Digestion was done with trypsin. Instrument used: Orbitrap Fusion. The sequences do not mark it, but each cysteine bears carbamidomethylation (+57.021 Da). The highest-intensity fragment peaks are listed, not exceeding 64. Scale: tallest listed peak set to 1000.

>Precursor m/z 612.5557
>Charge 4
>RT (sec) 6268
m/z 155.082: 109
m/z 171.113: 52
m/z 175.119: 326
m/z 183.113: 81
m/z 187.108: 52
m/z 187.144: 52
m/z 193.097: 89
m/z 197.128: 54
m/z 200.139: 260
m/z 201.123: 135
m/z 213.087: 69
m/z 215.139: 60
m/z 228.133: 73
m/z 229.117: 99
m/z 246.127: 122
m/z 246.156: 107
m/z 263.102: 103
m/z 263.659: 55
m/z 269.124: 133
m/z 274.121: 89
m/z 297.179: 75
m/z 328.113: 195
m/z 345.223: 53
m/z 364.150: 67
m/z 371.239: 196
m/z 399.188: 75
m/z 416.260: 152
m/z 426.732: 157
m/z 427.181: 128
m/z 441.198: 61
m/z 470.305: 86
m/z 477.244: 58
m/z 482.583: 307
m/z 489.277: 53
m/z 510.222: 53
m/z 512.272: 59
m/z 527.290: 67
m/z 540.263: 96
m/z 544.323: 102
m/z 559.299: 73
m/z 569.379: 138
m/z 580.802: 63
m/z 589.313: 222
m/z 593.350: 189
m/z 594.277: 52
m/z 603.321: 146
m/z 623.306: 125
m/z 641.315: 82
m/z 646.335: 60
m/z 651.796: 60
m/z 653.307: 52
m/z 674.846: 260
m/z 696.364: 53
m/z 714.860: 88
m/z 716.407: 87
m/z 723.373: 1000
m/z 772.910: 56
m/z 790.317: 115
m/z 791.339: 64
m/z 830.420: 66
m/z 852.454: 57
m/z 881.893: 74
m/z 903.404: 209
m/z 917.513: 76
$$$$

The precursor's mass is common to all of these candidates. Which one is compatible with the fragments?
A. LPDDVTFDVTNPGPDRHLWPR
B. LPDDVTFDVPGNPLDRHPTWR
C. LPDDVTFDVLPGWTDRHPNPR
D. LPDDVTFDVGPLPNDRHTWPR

Candidate B. Ion types: b and y; matched: 9 for A, 16 for B, 9 for C and 14 for D.

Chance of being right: 0.99
Fragment annotation: 175.119: y1, 559.299: y4, 696.364: y5, 852.454: y6, 426.732: y6^2+, 589.313: y9^2+, 646.335: y10^2+, 674.846: y11^2+, 723.373: y12^2+, 482.583: y12^3+, 772.910: y13^2+, 830.420: y14^2+, 441.198: b4, 540.263: b5, 641.315: b6, 903.404: b8, 580.802: y9-NH3^2+, 714.860: y12-NH3^2+, 623.306: b6-H2O, 512.272: a5, 155.082: PG internal, 183.113: VT-H2O internal, 197.128: VP internal, 201.123: VT internal, 213.087: PD internal, 229.117: LD internal, 263.102: FD internal, 269.124: PGN internal, 328.113: PDD internal, 364.150: TFD internal, 427.181: PDDV internal